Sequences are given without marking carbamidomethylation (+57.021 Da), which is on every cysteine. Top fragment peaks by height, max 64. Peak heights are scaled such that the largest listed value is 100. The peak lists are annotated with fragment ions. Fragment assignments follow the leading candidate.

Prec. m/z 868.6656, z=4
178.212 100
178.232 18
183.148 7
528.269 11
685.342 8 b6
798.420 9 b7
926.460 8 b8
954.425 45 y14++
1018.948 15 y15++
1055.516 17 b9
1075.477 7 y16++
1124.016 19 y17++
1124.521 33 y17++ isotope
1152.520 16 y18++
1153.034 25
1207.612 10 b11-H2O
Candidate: VPLNTCLQELGPLEPEEMIEHCLK[GG]CYGK (80%); else VPLNTCLQELGPLEPEEMIEHCLKCYGK[GG] (5%)
The site of the modification is ambiguous.
From protein: Sister chromatid cohesion protein DCC1 (DSCC1, Q9BVC3)
Location: 224-251
Protein's organism: Homo sapiens
Neutral mass: 3470.633 Da

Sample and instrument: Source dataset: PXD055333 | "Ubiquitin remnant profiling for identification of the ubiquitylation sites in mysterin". Species of origin: Homo sapiens. Enzyme: trypsin. Spectra were acquired by HCD fragmentation; the instrument was Orbitrap Fusion Lumos.